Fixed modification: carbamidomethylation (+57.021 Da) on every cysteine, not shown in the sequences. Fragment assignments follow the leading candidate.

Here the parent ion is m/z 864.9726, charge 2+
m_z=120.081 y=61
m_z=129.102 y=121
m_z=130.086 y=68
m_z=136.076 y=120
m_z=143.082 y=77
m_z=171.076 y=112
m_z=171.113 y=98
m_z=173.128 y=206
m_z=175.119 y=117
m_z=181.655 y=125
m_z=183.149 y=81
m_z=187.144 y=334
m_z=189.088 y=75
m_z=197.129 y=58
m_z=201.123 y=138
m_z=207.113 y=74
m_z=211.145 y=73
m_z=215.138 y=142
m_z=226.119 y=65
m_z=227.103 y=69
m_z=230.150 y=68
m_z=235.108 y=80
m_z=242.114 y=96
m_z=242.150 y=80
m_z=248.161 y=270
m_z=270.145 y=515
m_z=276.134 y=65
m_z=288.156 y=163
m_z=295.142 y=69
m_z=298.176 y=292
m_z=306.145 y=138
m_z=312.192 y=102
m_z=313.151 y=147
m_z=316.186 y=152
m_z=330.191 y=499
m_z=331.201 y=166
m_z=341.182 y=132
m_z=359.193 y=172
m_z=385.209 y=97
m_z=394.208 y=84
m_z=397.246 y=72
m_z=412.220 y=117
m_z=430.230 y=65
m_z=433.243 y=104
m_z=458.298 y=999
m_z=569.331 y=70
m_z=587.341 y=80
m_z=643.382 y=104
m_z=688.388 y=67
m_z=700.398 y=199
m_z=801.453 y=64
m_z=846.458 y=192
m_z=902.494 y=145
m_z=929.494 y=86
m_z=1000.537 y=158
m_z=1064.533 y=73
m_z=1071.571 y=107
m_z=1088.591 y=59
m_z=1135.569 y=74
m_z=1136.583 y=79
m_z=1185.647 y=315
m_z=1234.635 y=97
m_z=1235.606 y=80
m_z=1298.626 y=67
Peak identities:
433.243 → y5+
643.382 → y7+ +PI
700.398 → y8+ +G
801.453 → y9+ +T
902.494 → y10+ +T
1088.591 → y12+ +SV
1185.647 → y13+ +P
215.138 → b2+ +TI
316.186 → b3+ +T
129.102 → y1-H2O+
130.086 → y1-NH3+
201.123 → y2-NH3+
288.156 → y3-NH3+
1071.571 → y12-NH3+
197.129 → b2-H2O+
298.176 → b3-H2O+
397.246 → b4-H2O+
187.144 → a2+
242.150 → int(IAG)
359.193 → int(VTTG)
385.209 → int(PSVT)
What it could be:
1. TITVEPSVTTGPIAGSAK - 99%
Modifications: none | Mass error: +0.1 ppm | Matched intensity: 33% | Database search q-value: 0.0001

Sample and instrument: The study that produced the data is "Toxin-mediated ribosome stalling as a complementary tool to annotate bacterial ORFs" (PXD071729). Species: Mycobacterium tuberculosis H37Rv. The peptides result from digestion with trypsin. Instrument used: Orbitrap Eclipse.